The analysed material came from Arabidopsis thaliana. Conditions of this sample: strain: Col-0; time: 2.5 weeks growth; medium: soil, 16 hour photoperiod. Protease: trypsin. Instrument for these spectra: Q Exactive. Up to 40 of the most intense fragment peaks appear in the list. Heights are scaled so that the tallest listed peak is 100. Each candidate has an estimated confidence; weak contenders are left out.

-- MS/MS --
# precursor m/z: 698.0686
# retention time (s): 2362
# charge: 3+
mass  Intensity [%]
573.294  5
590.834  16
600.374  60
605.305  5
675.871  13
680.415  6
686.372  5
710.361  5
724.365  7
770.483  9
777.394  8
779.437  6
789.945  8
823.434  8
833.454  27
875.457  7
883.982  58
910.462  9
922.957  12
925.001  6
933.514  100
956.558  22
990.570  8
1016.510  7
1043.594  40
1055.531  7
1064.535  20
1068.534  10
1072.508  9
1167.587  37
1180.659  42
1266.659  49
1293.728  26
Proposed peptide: IIVTSADVLHSWAVPSLGVK
Est. probability: 99%
Modified residues: none | Calculated mass: 2091.1728 Da | Error: +5.3 ppm | Intensity explained: 64% | Bonds covered: 10 of 19 | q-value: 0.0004 | Protein match: Cytochrome c oxidase subunit 2 (COX2, P93285) | Protein positions: 178-197 | Protein's organism: Arabidopsis thaliana | Residues whose order the peaks leave open: A6-V8, A13-V14, P15-K20
Matched peaks:
  590.834 y11²⁺
  600.374 y6
  770.483 y8
  789.945 y15²⁺
  833.454 y16²⁺
  875.457 y17-NH3²⁺
  883.982 y17²⁺
  925.001 y18-NH3²⁺
  933.514 y18²⁺
  956.558 y9
  1043.594 y10
  1180.659 y11
  1293.728 y12